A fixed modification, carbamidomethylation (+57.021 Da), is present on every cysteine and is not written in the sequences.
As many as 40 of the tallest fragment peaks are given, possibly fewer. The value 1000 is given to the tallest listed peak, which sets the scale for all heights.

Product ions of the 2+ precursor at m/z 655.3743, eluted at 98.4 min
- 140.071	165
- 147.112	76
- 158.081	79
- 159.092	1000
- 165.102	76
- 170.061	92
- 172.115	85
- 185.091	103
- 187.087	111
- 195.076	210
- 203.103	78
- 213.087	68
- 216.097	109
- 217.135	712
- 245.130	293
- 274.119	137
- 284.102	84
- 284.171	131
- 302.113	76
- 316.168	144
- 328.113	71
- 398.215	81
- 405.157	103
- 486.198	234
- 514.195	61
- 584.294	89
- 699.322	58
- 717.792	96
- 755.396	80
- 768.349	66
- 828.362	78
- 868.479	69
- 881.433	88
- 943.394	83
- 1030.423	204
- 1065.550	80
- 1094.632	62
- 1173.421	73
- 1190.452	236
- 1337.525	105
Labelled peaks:
  755.396 y6
  868.479 y7 +L
  1094.632 y9 +LL
  216.097 b2 +SQ
Ranking:
1) SQLLLLACVHR | good
Modifications: only the fixed ones | Molecular formula: C57H100N18O15S | Share of listed intensity explained: 5% | Organism: Rattus norvegicus | Neutral mass: 1308.734 Da | Residues the ladder does not order: S1-Q2, L6-R11

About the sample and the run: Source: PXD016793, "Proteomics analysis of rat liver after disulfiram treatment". Sample: Rattus norvegicus. Conditions of this sample: strain: Sprague-Dawley; material: liver; treatment: disulfiram; dose: 100 mg/kg body weight; medium: standard diet; time: 12 weeks. Proteolysis: trypsin. Which instrument and fragmentation? Q Exactive and HCD.